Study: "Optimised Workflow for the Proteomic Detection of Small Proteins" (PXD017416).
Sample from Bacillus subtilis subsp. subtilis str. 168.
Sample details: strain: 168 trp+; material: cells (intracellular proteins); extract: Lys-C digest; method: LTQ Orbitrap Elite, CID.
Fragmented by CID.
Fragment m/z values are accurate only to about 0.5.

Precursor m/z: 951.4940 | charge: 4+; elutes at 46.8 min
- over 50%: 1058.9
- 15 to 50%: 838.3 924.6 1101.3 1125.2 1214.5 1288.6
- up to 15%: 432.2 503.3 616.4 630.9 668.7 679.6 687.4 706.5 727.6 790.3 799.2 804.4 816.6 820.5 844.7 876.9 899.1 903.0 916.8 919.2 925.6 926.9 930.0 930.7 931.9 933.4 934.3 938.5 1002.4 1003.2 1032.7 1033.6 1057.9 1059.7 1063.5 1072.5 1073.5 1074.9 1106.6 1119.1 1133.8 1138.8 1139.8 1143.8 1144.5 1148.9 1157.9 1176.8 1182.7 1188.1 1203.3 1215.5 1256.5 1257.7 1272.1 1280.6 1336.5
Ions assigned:
- y4, 432.2
- y5, 503.3
- y6, 616.4
- y7, 687.4
- y23+++, 838.3
- b25+++, 924.6
- b18++, 1002.4
- y10, 1032.7
- b19++, 1058.9
- b29+++, 1063.5
- b30+++, 1101.3
- b32+++, 1143.8
- b33+++, 1176.8
- b22++, 1214.5
- y23++, 1256.5
- b23++, 1272.1
Suggested sequence: LAVQSTD[+57.0215]HPTALVLTRQNLPTIDQTSEEALAGVEK
Confidence: 20%
Alternative assignments: LAVQSTDH[+57.0215]PTALVLTRQNLPTIDQTSEEALAGVEK (prob. 15%)
Positional isomers that this scan does not fully resolve.